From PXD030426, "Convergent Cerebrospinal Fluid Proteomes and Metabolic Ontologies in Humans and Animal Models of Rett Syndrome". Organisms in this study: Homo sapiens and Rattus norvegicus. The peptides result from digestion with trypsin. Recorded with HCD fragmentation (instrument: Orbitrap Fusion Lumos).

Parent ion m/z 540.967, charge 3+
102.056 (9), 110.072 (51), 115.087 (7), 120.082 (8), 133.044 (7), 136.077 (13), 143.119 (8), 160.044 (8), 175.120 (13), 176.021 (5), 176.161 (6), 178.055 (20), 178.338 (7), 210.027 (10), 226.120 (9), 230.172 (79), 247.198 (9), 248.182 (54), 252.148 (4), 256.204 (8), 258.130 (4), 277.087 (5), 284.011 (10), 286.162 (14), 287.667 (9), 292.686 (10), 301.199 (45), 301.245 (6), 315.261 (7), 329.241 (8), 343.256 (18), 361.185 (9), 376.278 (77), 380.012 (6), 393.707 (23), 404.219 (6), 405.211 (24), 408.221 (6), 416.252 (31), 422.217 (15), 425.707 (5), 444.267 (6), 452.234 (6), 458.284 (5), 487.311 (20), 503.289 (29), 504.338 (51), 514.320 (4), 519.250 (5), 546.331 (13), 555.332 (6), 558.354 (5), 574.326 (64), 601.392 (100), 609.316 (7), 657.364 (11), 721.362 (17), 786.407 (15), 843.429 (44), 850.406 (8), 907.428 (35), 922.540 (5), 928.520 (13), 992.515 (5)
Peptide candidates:
1) [+229.1629]-IC[+57.0215]AM[+15.9949]EGLPQK[+229.1629] (prob. 0.99)
Modified residues: a TMT 6/10/11-plex tag on the N-terminus, carbamidomethylation on C2, oxidation on M4 and a TMT 6/10/11-plex tag on K10
Formula: C64[13C]8H123N15[15N]2O20S2
Intensity explained: 59%
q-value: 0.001
Neutral mass: 1619.879 Da
Peak annotations:
| m/z | ion |
|---|---|
| 102.06 | Imm-E |
| 133.04 | Imm-C(cam) |
| 226.12 | internal PQ |
| 230.17 | tag ion |
| 277.09 | internal M[+15.9949]E |
| 292.69 | y3-17(2+) |
| 301.20 | y3(2+) |
| 315.26 | a1 |
| 343.26 | b1 |
| 376.28 | y1 |
| 487.31 | y2-17 |
| 503.29 | b2 |
| 504.34 | y2 |
| 546.33 | a3 |
| 574.33 | b3 |
| 601.39 | y3 |
| 657.36 | b4-64 |
| 721.36 | b4 |
| 786.41 | b5-64 |
| 843.43 | b6-64 |
| 850.41 | b5 |
| 907.43 | b6 |